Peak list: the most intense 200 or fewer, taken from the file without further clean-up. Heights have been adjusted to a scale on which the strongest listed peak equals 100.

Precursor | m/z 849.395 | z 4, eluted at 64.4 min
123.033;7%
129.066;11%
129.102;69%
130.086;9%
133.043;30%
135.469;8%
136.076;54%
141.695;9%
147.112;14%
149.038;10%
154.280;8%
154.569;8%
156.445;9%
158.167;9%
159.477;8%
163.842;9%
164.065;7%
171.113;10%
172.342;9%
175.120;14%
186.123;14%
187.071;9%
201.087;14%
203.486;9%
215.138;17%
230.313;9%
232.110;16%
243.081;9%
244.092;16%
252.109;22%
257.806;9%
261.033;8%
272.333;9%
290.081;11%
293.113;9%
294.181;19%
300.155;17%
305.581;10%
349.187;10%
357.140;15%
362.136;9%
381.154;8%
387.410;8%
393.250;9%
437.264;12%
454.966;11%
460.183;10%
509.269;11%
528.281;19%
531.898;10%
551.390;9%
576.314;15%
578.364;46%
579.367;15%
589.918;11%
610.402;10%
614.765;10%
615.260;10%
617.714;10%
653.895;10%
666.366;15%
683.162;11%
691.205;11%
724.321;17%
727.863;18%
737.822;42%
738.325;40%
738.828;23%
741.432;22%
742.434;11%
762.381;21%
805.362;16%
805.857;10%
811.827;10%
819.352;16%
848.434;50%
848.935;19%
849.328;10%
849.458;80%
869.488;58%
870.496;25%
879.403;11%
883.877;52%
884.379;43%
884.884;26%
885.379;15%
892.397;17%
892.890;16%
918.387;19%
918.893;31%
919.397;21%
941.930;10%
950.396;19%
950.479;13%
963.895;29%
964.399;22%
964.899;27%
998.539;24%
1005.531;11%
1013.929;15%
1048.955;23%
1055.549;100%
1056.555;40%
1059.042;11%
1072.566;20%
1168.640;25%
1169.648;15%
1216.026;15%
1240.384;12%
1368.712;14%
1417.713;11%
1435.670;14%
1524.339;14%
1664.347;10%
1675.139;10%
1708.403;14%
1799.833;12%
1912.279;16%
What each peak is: 147.112 -> y1 +K, 294.181 -> y2 +F, 393.250 -> y3 +V, 578.364 -> y5 +GK, 741.432 -> y6 +Y, 869.488 -> y8 +GA, 998.539 -> y9 +E, 1055.549 -> y10 +G, 528.281 -> y10++, 1168.640 -> y11 +I, 1368.712 -> y13 +AE, 589.918 -> b14+++, 1013.929 -> b16++ +C[+57.0215]V, 129.102 -> y1-H2O, 130.086 -> y1-NH3, 576.314 -> y11-NH3++, 244.092 -> int(GEG), 300.155 -> int(VAE), 349.187 -> int(YGK), 460.183 -> int(EC[+57.0215]VA), 133.043 -> imm C(cam), 136.076 -> imm Y, 579.367 -> y5 iso1, 742.434 -> y6 iso1, 870.496 -> y8 iso1, 1056.555 -> y10 iso1, 1169.648 -> y11 iso1
Suggested sequence: [+43.0058]-MEKDGLC[+57.0215]RADQQYEC[+57.0215]VAEIGEGAYGKVFK
Conf.: 90%
Molecular formula: C144H224N40O49S3 | Species: Homo sapiens | Neutral mass: 3393.551 Da | Stretches of unproven order: M1-E14, C15-V16, A17-E18, G22-A23, G25-K26

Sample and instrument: The sample was prepared from Homo sapiens. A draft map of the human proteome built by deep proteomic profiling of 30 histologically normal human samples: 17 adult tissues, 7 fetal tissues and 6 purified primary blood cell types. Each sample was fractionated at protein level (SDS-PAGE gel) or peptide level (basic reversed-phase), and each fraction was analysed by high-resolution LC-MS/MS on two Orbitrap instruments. Experimental condition: clinical group: histologically normal; time: fetal; material: ovary; extract: basic reversed-phase peptide fractionation; method: basic reversed-phase fractionation, LTQ Orbitrap Elite; fraction: 10. The protein sample was treated with trypsin for digestion. Peptide fragmentation: HCD.